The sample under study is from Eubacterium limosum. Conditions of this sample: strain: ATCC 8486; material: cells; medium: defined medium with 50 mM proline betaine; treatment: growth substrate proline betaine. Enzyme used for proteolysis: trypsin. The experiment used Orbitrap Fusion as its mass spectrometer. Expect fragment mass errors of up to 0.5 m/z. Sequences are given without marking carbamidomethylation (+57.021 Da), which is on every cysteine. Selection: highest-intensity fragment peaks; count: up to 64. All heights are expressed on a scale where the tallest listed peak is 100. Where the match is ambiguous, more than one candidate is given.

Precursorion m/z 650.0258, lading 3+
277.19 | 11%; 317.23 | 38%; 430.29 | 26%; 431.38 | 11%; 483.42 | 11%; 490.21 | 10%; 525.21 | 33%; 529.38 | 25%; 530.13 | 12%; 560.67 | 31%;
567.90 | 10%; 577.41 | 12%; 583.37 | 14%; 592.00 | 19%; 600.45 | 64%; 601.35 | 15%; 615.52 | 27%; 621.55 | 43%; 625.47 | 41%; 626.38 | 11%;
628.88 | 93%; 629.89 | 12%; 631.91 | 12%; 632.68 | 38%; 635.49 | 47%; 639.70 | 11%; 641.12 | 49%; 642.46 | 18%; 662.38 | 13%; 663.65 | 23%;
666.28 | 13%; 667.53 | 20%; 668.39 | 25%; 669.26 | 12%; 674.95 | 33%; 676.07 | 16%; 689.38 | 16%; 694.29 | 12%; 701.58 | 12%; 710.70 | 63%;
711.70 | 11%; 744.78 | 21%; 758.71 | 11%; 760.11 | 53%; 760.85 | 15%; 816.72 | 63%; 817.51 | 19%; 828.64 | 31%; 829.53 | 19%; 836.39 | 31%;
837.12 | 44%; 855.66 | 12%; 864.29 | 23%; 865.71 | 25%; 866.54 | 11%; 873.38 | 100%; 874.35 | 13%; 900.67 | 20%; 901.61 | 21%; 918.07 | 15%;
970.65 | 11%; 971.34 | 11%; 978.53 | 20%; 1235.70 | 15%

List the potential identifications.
{"YITEEASALAADIAVLLGK": "firm, 99%"}

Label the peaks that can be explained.
| m/z | ion |
|---|---|
| 317.23 | y3 |
| 430.29 | y4 |
| 529.38 | y5 |
| 600.45 | y6 |
| 828.64 | y8 |
| 970.65 | y10 |
| 621.55 | y13²⁺ |
| 836.39 | y17²⁺ |
| 277.19 | b2 |
| 978.53 | b9 |
| 525.21 | b10²⁺ |
| 560.67 | b11²⁺ |
| 1235.70 | b12 |
| 674.95 | b13²⁺ |
| 710.70 | b14²⁺ |
| 760.11 | b15²⁺ |
| 816.72 | b16²⁺ |
| 873.38 | b17²⁺ |
| 901.61 | b18²⁺ |
| 583.37 | y6-NH3 |
| 689.38 | b6-H2O |
| 701.58 | b14-H2O²⁺ |
| 601.35 | y6 13C |
| 829.53 | y8 13C |

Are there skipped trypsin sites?
No site was missed.

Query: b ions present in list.
b2, b9, b10, b11, b12, b13, b14, b15, b16, b17 and b18.